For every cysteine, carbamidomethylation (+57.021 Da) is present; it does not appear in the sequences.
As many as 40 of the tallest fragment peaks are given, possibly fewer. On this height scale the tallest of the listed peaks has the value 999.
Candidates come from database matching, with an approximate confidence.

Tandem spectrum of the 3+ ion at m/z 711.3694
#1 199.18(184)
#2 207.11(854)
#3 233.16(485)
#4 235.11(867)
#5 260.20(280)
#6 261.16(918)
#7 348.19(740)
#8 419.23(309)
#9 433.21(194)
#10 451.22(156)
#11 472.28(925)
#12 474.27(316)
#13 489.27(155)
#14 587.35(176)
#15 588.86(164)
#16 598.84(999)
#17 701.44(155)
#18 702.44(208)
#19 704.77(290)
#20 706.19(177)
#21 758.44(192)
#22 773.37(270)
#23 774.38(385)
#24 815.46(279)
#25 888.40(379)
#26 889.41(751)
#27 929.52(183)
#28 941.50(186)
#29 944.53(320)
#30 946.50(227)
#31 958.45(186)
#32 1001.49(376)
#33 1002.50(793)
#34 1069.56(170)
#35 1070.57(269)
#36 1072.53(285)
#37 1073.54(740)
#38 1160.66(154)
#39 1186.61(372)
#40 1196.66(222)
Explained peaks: 260.20 -> y2 | 472.28 -> y4 | 773.37 -> y6 | 888.40 -> y7 | 1001.49 -> y8 | 1072.53 -> y9
First choice: (carb)-RLDERSFLALDWDPDLK
ID confidence: 90%
Close rivals: none found
PTMs: carbamylation on the N-terminus; Chemical formula: C95H146N26O30; Bonds covered: 6 of 16; From protein: Ubiquitin carboxyl-terminal hydrolase 15 (USP15, Q9Y4E8); Position in protein: 742-758; Measured neutral mass: 2131.086 Da; Residues the ladder does not order: R1-L8, W12-D13, P14-D15, L16-K17

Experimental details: The sample was sourced from Homo sapiens. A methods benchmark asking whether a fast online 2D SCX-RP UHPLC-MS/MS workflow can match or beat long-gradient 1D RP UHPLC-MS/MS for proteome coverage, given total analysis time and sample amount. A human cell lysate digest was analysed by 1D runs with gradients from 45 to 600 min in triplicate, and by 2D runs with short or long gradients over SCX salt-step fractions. Fragmentation method: HCD.